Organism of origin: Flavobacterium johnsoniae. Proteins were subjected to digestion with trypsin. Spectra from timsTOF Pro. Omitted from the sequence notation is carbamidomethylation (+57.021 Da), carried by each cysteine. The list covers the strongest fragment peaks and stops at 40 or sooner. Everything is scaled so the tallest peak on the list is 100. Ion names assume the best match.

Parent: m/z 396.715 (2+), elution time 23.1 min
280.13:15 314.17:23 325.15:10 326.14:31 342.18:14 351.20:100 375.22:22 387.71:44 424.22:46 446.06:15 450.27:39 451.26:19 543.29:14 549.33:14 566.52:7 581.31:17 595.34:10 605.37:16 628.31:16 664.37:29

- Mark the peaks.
    351.20 y3 +FGK
  450.27 y4 +V
  664.37 y6 +DV
  325.15 b3-H2O
  326.14 b3-NH3
  424.22 b4-H2O
  628.31 b6-H2O
  387.71 precursor-H2O^2

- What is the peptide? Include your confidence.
  * QDVVFGK, 95%

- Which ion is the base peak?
  The ion y3 gives the peak at m/z 351.20; it corresponds to the last 3 residues (FGK), charge 1+.

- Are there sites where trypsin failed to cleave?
  Missed cleavages: none.